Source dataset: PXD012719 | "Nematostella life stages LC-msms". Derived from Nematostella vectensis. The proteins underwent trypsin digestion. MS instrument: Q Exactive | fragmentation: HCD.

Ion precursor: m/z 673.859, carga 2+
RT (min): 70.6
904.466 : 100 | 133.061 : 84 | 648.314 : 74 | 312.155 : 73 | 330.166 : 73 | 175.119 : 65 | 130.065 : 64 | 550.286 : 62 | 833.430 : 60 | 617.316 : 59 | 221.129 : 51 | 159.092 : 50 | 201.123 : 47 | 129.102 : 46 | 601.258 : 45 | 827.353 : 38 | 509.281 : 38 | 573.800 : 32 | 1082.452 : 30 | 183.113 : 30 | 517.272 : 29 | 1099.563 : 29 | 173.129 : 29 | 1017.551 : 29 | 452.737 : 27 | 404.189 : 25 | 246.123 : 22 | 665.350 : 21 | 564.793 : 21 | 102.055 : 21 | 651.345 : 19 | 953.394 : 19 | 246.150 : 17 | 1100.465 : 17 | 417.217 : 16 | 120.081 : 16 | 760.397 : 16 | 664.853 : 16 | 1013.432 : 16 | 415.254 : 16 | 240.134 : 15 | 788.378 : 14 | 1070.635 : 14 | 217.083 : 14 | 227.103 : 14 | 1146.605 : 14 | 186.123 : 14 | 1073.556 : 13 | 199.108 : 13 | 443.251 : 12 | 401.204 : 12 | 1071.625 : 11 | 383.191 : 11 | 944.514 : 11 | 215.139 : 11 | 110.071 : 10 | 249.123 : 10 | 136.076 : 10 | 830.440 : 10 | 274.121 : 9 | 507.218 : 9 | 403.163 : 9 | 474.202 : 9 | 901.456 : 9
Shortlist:
- LSEIAK(cam)MLNDR: strong
Modified residues: carbamidomethylation on K6
Formula: C56H99N17O19S
Monoisotopic mass: 1345.7024 Da
Source protein: Vitellogenin (NEMVEDRAFT_v1g205229, A7S177)
Residues: 543-553
Organism: Nematostella vectensis
Neutral mass: 1345.703 Da
Order taken from the database: N9-D10
Fragment ions: 102.055 (imm. E), 173.129 (a2), 175.119 (y1), 183.113 (b2-H2O), 201.123 (b2), 217.083 (SE internal), 312.155 (b3-H2O), 330.166 (b3), 401.204 (SEIA internal), 404.189 (y3), 415.254 (a4), 417.217 (y6²⁺), 443.251 (b4), 452.737 (y7²⁺), 474.202 (MLND internal), 509.281 (y8²⁺), 517.272 (y4), 564.793 (y9-H2O²⁺), 573.800 (y9²⁺), 617.316 (y10²⁺), 648.314 (y5), 664.853 (p-H2O²⁺), 665.350 (p-NH3²⁺), 830.440 (b7), 833.430 (y6), 904.466 (y7), 1017.551 (y8)